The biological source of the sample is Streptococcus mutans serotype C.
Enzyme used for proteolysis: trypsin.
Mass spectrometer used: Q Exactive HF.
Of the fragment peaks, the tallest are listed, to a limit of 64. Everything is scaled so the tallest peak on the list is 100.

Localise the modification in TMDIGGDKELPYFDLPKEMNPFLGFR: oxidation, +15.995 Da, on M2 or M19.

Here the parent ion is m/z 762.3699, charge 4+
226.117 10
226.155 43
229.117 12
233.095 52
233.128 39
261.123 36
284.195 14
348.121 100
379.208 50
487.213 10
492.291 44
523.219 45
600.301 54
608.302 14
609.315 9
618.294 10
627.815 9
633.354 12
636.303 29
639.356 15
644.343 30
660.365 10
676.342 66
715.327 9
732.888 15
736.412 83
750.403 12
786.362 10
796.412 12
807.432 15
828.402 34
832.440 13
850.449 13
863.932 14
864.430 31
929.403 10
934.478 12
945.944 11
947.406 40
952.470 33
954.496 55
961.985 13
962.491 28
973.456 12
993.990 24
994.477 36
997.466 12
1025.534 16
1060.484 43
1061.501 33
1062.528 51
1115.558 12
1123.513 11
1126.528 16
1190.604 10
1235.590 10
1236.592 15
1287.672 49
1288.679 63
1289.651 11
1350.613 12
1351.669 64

The residue carrying it is M19: TMDIGGDKELPYFDLPKEM[Oxidation]NPFLGFR. On the basis of b3 at 348.121, y11++ at 676.342 and y11 at 1351.669, the site that fits is M19, not M2.

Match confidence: very strong, 99%
Peak annotations: 348.121 (b3), 736.412 (y6), 676.342 (y11++), 1351.669 (y11), 1288.679 (y11-CH4SO iso1), 233.095 (b2), 1062.528 (y9-CH4SO), 379.208 (y3), 1287.672 (y11-CH4SO), 523.219 (internal-PYFD), 492.291 (y4), 226.155 (internal-PK), 1060.484 (b10), 947.406 (b9), 233.128 (internal-PY-CO), 261.123 (internal-PY), 644.343 (y11-CH4SO++), 636.303 (internal-PYFDL), 962.491 (y16-CH4SO++ iso1), 993.990 (y16++), 1126.528 (y9), 732.888 (y12++), 639.356 (y5), 863.932 (y14++), 850.449 (y7), 961.985 (y16-CH4SO++), 229.117 (internal-DI), 929.403 (b9-H2O), 627.815 (y10++)
Likely also present: NAQDLEYEANLAFFNSQLAK (3+), giving 660.365 (y6), 807.432 (y7), 954.496 (y8), 1025.534 (y9)